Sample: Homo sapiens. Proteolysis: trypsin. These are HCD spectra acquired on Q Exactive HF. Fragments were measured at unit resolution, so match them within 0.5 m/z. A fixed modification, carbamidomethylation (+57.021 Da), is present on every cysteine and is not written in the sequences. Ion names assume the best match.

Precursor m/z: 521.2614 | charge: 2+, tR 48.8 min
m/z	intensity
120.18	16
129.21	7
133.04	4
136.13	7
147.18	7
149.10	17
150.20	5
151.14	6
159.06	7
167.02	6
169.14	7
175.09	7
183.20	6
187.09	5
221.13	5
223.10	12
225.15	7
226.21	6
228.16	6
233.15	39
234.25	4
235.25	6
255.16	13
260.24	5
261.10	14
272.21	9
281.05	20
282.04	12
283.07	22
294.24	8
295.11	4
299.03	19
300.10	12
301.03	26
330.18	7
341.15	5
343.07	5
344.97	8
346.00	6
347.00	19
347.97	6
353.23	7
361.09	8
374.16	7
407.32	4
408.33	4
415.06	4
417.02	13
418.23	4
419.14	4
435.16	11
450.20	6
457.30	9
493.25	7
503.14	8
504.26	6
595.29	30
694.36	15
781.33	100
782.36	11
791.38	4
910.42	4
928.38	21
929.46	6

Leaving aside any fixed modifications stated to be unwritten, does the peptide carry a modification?
Modifications to report: none.

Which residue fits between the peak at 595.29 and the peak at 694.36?
The peaks are 99.07 apart, matching valine (V) with residue mass 99.07.

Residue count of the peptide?
It contains 8 residues.

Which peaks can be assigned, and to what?
immonium F (120.18); immonium Y (136.13); y1 (175.09); a2 (233.15); y2-NH3 (255.16); b2 (261.10); y2 (272.21); b3-H2O (330.18); y3 (435.16); y4 (595.29); y5 (694.36); y6 (781.33); y6 isotope (782.36); y7-H2O (910.42); y7 (928.38); y7 isotope (929.46)

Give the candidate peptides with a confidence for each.
* LFSVCYPR (confident)

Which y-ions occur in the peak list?
y1, y2, y3, y4, y5, y6 and y7.

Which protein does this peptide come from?
Serine/threonine-protein phosphatase 2A 65 kDa regulatory subunit A alpha isoform (PPP2R1A, P30153), residues 150 to 157; the same sequence is also encoded elsewhere (other genes: 1).

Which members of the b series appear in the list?
b2.